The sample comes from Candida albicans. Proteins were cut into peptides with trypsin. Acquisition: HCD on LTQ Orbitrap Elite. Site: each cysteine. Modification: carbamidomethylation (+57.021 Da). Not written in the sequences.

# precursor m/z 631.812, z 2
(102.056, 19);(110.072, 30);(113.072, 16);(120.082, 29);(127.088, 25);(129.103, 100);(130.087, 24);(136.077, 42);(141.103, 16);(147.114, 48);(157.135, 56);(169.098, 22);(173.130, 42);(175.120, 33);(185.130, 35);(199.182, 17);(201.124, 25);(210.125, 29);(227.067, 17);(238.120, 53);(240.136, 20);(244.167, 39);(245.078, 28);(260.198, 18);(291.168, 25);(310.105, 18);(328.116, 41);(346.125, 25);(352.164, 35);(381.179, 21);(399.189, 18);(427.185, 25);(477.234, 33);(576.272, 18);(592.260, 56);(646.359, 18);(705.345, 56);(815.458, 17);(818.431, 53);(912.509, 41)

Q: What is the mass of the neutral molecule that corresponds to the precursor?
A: Take the m/z, subtract 1.00728, multiply what remains by 2, and you get 1261.609 Da.

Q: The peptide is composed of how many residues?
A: Its length is 12 residues.

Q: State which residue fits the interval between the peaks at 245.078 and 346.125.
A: Observed difference: 101.047. Matching residue: threonine (T). Residue mass: 101.048.

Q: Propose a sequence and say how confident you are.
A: EDTVLLN[Deamidated]GEGSK (secure)

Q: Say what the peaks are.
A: 102.056 = a1, 129.103 = y1-H2O, 130.087 = y1-NH3, 147.114 = y1, 227.067 = b2-H2O, 245.078 = b2, 291.168 = y3, 328.116 = b3-H2O, 346.125 = b3, 427.185 = b4-H2O, 477.234 = y5, 592.260 = y6, 705.345 = y7, 818.431 = y8

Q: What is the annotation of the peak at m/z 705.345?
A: The identity of the m/z 705.345 peak is y7: the last 7 residues (LNGEGSK), charge 1+.